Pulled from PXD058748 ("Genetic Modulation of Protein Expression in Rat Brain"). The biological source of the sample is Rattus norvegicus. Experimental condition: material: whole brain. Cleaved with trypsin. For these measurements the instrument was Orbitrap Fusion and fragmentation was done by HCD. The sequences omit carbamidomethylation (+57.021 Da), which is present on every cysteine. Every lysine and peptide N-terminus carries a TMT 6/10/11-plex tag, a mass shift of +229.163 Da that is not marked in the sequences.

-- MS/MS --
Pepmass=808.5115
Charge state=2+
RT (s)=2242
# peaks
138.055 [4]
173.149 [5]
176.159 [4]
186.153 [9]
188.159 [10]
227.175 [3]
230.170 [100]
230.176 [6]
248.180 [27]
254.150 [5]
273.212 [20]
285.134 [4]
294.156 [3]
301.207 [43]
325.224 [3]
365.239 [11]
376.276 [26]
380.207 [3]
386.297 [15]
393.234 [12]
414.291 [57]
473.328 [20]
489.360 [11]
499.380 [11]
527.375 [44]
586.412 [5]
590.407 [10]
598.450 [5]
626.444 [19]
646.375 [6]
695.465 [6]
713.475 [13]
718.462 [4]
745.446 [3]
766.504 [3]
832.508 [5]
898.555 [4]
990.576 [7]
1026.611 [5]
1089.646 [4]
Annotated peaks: y1 at 376.276, y2 at 489.360, y3 at 590.407, y4 at 718.462, y5 at 832.508, y7 at 990.576, y8 at 1089.646, b1 at 301.207, b2 at 414.291, b3 at 527.375, b4 at 626.444, b5 at 713.475, b7 at 898.555, b8 at 1026.611, b5-H2O at 695.465, b6-H2O at 766.504, a1 at 273.212, a2 at 386.297, a3 at 499.380, a4 at 598.450, internal-LL at 227.175, intact tag at 230.170
Rank 1: ALLVSANQTLK - firm
Mods: only the fixed ones | Formula: C67[13C]8H132N16[15N]2O20 | Calculated monoisotopic mass: 1615.0074 Da | Error: +0.6 ppm | Bond coverage: 10 of 10 | Measured neutral mass: 1615.008 Da | Residues whose order the peaks leave open: none